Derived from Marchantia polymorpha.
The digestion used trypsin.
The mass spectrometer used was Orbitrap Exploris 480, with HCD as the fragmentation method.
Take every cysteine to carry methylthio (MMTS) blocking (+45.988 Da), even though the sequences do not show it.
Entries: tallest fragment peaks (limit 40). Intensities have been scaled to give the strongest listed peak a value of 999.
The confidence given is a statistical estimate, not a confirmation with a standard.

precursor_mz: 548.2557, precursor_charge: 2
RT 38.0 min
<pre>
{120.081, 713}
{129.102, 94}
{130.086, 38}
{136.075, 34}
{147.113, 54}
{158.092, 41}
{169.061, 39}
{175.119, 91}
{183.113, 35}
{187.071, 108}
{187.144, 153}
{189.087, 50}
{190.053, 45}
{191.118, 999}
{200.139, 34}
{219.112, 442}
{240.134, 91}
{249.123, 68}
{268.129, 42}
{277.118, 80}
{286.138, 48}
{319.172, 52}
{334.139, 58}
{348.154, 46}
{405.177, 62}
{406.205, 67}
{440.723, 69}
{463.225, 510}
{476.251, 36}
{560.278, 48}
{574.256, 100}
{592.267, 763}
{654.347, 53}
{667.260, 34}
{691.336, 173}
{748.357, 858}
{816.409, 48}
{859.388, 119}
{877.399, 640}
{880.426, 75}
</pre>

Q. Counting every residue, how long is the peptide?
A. 11 residues.

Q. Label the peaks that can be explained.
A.
mz,ion
120.081,immonium F
158.092,y(1)-NH3
169.061,internal EG-H2O
175.119,y(1)
187.071,internal EG
191.118,a(2)
219.112,b(2)
249.123,internal FE-CO
268.129,internal EGV-H2O
277.118,internal FE
286.138,internal EGV
319.172,y(3)
334.139,internal FEG
348.154,b(3)
405.177,b(4)
406.205,y(4)
463.225,y(5)
574.256,y(6)-H2O
592.267,y(6)
691.336,y(7)
748.357,y(8)
859.388,y(9)-H2O
877.399,y(9)

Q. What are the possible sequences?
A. AFEGVEGSSGR
Assignment confidence: 99%

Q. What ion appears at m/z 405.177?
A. The peak at m/z 405.177 is b(4): the first 4 residues (AFEG), charge 1+.

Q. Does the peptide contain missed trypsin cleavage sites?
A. No.

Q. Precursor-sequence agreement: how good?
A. Using the theoretical m/z of 548.2569, one obtains an error of -2.2 ppm.

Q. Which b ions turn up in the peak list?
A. b2, b3 and b4.